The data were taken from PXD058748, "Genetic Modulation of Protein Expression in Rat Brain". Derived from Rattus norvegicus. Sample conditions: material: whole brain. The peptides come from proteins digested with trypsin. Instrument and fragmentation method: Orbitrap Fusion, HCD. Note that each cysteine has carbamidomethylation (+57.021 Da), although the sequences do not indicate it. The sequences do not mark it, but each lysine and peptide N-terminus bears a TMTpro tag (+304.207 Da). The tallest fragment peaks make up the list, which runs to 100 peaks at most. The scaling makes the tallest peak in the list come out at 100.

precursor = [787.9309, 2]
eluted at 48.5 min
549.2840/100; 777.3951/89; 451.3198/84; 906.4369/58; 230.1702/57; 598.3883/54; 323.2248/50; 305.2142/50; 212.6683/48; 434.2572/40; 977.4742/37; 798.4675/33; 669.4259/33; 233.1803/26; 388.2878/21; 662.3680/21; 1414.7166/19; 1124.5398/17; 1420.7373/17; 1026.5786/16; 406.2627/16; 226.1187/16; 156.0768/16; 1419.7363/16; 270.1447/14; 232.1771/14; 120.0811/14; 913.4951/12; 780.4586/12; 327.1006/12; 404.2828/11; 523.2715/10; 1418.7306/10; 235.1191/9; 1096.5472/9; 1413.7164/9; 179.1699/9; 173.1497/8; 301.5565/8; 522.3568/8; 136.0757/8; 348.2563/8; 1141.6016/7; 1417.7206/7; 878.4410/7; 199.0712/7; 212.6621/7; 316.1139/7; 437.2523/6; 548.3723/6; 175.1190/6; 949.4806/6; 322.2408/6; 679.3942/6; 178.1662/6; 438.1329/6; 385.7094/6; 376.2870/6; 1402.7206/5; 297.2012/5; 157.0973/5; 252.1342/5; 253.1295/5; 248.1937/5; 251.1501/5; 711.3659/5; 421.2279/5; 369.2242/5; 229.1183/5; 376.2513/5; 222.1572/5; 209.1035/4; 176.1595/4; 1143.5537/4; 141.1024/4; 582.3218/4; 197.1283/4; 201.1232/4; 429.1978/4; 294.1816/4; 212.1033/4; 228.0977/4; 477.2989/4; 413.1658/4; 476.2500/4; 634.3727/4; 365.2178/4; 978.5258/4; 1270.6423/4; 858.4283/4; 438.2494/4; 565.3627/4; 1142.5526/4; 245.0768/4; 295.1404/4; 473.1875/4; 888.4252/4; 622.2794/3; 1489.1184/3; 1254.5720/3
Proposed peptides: {"EDLDEAFK": "high"}
Modified residues: only the fixed ones
Elemental formula: C58[13C]14H113N11[15N]4O23
Precursor error: -0.8 ppm
Order not fixed by the main ion series: none
Assigned peaks:
imm. F	120.0811
internal DL-CO	201.1232
internal DL	229.1183
internal DE	245.0768
whole tag	305.2142
internal DEA	316.1139
a1	406.2627
internal LDEA	429.1978
b1	434.2572
y1	451.3198
internal DLDE	473.1875
b2	549.2840
y2	598.3883
a3	634.3727
b3	662.3680
y3	669.4259
b4	777.3951
y4-H2O	780.4586
y4	798.4675
a5	878.4410
b5-H2O	888.4252
b5	906.4369
y5	913.4951
a6	949.4806
b6	977.4742
y6	1026.5786
a7	1096.5472
b7	1124.5398
y7	1141.6016